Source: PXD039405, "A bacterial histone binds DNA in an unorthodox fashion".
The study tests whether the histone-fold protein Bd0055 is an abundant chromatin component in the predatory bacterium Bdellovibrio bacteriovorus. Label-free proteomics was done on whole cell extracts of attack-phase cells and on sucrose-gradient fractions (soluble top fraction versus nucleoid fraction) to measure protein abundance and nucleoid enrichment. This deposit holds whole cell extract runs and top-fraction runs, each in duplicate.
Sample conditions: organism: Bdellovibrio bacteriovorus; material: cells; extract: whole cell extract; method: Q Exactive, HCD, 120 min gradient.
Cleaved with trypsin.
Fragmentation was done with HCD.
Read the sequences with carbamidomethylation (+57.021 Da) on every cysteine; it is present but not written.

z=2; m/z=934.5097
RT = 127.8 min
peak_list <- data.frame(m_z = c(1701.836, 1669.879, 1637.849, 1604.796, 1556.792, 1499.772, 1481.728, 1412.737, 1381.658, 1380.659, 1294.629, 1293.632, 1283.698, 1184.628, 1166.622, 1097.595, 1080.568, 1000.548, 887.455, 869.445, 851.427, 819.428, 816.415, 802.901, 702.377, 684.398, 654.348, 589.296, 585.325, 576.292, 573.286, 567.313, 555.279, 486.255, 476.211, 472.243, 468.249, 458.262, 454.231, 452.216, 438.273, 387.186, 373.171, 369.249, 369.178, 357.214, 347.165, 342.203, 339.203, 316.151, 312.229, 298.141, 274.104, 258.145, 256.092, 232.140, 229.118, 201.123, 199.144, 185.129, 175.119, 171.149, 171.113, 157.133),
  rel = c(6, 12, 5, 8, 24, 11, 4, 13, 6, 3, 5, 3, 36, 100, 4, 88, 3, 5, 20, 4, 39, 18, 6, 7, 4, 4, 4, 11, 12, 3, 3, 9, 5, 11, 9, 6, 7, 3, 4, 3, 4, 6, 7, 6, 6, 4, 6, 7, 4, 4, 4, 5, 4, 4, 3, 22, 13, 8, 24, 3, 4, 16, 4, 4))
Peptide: VVLGSEVSPIANIIEDGR
Match probability: 99%
Not ruled out: none found
Chemical formula: C81H138N22O28; Cleavages seen: 16 of 17; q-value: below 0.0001; Observed mass: 1867.005 Da; Residues whose order the peaks leave open: none
Fragment ions:
internal IA-CO	157.133
internal LG	171.113
a2	171.149
y1	175.119
internal IA	185.129
b2	199.144
internal EV-CO	201.123
internal EV	229.118
y2	232.140
internal GSE-H2O	256.092
internal LGS	258.145
internal GSE	274.104
internal SEV-H2O	298.141
b3	312.229
internal SEV	316.151
y3	347.165
internal VLGS	357.214
b4	369.249
internal GSEV	373.171
internal LGSE	387.186
b5-H2O	438.273
y4	476.211
b6-H2O	567.313
b6	585.325
y5	589.296
b7	684.398
y6	702.377
y7	816.415
y8-H2O	869.445
y8	887.455
y9	1000.548
y10-NH3	1080.568
y10	1097.595
y11	1184.628
y12	1283.698
y13	1412.737
y14	1499.772
y15	1556.792
y16	1669.879